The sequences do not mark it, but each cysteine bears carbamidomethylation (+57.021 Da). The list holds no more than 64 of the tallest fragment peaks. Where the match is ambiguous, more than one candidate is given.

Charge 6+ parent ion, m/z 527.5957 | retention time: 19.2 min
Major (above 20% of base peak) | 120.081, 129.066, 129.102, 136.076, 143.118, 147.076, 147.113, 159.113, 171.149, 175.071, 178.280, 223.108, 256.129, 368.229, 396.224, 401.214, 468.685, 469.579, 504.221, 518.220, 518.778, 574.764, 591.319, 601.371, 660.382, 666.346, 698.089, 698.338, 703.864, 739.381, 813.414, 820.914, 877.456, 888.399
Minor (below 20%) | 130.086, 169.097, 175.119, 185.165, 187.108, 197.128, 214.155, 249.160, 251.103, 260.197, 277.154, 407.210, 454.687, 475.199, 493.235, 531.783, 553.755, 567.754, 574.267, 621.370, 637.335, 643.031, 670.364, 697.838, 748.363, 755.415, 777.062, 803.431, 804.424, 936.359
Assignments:
129.102 → y1-H2O
130.086 → y1-NH3
136.076 → imm Y
147.076 → a2
147.113 → y1
175.071 → b2
256.129 → b3-H2O
260.197 → y2
469.579 → y12^3
703.864 → y12^2
739.381 → y13^2
755.415 → y6
820.914 → y14^2
877.456 → y15^2
Peptide call: SSVVDDMVHSNHVLYAPGERPDHCVVIK
Estimated confidence: highly likely, 90%
Explained intensity: 29%; Backbone bonds with an ion: 8 of 27; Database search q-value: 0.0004; Protein: Inositol-3-phosphate synthase 1 (Isyna1, Q9JHU9); Residues: 357-384; Order not fixed by the main ion series: V3-V13, P17-D22, H23-V26

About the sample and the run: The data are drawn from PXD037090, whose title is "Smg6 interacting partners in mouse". Sample: Mus musculus. The sample: material: chromatoid body from testis; genotype: Smg6 germ-cell conditional knockout (Ngn3-Cre); extract: DDX4 immunoprecipitation (chromatoid body isolation). The protease used was trypsin. Fragment spectra were generated by HCD and measured on LTQ Orbitrap Elite.